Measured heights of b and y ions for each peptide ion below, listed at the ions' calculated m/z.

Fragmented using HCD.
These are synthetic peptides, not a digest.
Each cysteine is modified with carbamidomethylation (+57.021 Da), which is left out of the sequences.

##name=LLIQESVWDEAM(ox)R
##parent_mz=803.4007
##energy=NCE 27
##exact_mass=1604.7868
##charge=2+
#Ion m/z;Int.;annotation
175.119;7;y1
227.175;95;b2
322.154;7;y2
340.259;20;b3
393.191;13;y3
468.318;12;b4
522.234;19;y4
597.361;14;b5
633.775;18;y10++
637.261;40;y5
684.393;5;b6
690.317;23;y11++
746.859;3;y12++
783.461;4;b7
823.340;100;y6
922.409;29;y7
969.540;3;b8
1009.441;74;y8
1138.483;73;y9
1266.542;52;y10
1379.626;20;y11

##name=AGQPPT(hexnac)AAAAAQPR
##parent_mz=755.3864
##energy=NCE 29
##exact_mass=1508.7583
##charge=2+
#Ion m/z;Int.;annotation
129.066;6;b2
257.124;22;b3
272.172;9;y2
354.177;10;b4
400.230;4;y3
471.267;5;y4
542.305;7;y5
613.342;9;y6
627.328;100;y11++
684.379;16;y7
1156.596;5;y10
1253.648;15;y11

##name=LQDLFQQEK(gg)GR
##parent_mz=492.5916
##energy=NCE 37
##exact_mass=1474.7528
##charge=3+
#Ion m/z;Int.;annotation
175.119;39;y1
232.140;50;y2
242.150;32;b2
357.177;69;b3
470.261;16;b4
474.278;74;y3
503.757;6;y7++
603.321;89;y4
617.329;12;b5
731.379;100;y5
745.388;4;b6
859.438;58;y6
1006.506;29;y7
1119.591;5;y8

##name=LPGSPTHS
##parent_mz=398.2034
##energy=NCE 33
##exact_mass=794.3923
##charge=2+
#Ion m/z;Int.;annotation
211.144;6;b2
221.108;2;y4++
243.109;40;y2
341.661;100;y7++
344.156;7;y3
441.209;41;y4
528.241;18;y5
553.298;2;b6
585.263;70;y6
682.315;31;y7

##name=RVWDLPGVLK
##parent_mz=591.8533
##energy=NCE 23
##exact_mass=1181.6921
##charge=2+
#Ion m/z;Int.;annotation
147.113;25;y1
260.197;50;y2
557.283;100;b4
626.424;100;y6
670.367;25;b5
923.510;75;b8
1036.594;50;b9

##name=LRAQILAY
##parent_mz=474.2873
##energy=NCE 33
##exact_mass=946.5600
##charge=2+
#Ion m/z;Int.;annotation
182.081;100;y1
235.148;5;b4++
253.118;34;y2
270.192;3;b2
291.690;4;b5++
341.230;3;b3
469.288;39;b4
582.372;85;b5
695.456;68;b6
766.493;53;b7

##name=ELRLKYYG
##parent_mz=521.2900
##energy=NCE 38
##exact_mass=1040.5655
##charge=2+
#Ion m/z;Int.;annotation
239.103;65;y2
243.134;7;b2
399.235;35;b3
402.242;22;b6++
483.774;3;b7++
512.319;12;b4
640.414;100;b5
799.446;8;y6
803.477;31;b6
912.530;3;y7

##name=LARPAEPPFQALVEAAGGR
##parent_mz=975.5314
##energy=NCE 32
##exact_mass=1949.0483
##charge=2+
#Ion m/z;Int.;annotation
175.119;18;y1
185.128;4;b2
341.230;46;b3
431.236;29;y5
490.272;5;b9++
509.319;5;b5
554.301;5;b10++
589.819;18;b11++
638.362;88;b6
646.362;12;b12++
656.854;25;y13++
659.347;7;y7
760.417;7;b14++
795.936;4;b15++
805.420;7;y16++
1107.595;6;b10
1178.632;10;b11
1215.648;9;y12
1291.716;10;b12
1312.701;100;y13
1519.827;14;b14
1609.833;44;y16

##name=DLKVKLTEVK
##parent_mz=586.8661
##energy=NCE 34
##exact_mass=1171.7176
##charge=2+
#Ion m/z;Int.;annotation
147.113;87;y1
229.118;15;b2
246.181;91;y2
357.213;26;b3
359.229;2;y6++
375.224;10;y3
408.763;2;y7++
456.282;49;b4
472.811;85;y8++
476.271;26;y4
513.813;4;b9++
529.353;69;y9++
584.377;5;b5
589.356;38;y5
697.461;8;b6
717.451;87;y6
798.508;25;b7
816.519;100;y7
927.551;26;b8
944.614;27;y8
1026.619;18;b9

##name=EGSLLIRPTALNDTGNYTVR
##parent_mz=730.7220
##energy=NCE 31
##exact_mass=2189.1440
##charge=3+
#Ion m/z;Int.;annotation
175.119;19;y1
187.071;8;b2
274.103;23;b3
274.187;5;y2
375.235;15;y3
387.187;9;b4
405.709;3;y7++
500.271;6;b5
519.801;2;b10++
538.298;16;y4
612.304;3;y11++
709.363;77;y6
711.355;9;y13++
769.457;9;b7
789.405;44;y14++
810.410;64;y7
845.947;100;y15++
902.489;94;y16++
925.437;42;y8
959.031;27;y17++
967.557;3;b9
1002.547;18;y18++
1031.058;8;y19++
1038.594;19;b10
1039.480;41;y9
1151.678;11;b11
1223.601;3;y11
1324.649;1;y12
1380.748;3;b13
1421.702;6;y13

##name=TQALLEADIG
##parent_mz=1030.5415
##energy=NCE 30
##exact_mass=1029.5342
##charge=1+
#Ion m/z;Int.;annotation
230.114;36;b2
301.151;100;b3
414.235;63;b4
527.319;22;b5
656.361;14;b6
727.398;7;b7
842.425;16;b8

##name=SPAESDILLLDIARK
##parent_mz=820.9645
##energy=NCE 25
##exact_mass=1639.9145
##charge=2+
#Ion m/z;Int.;annotation
147.113;11;y1
185.092;19;b2
256.129;37;b3
303.214;14;y2
374.251;23;y3
385.172;63;b4
472.204;22;b5
487.335;88;y4
587.231;50;b6
602.362;72;y5
628.882;14;y11++
693.404;22;y12++
700.315;60;b7
715.446;80;y6
728.922;63;y13++
747.912;53;b14++
777.448;56;y14++
813.399;57;b8
828.530;99;y7
926.483;44;b9
941.614;100;y8
1039.567;28;b10
1054.698;46;y9
1154.594;40;b11
1169.725;34;y10
1256.757;72;y11
1267.678;8;b12
1385.800;29;y12
1456.837;26;y13
1494.816;8;b14